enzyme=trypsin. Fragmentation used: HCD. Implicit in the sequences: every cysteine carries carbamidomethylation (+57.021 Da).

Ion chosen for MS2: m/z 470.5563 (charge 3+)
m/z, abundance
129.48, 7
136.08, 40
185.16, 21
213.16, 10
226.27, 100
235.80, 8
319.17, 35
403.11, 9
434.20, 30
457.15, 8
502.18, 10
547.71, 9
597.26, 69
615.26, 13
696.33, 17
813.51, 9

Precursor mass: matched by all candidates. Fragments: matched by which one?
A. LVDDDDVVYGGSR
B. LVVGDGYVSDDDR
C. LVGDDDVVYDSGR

Option C: LVGDDDVVYDSGR.

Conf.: very strong, 99%
Peak annotations: 136.08: imm. Y; 185.16: a2; 213.16: b2; 319.17: y3; 403.11: int. GDDD; 434.20: y4; 597.26: y5; 615.26: b6; 696.33: y6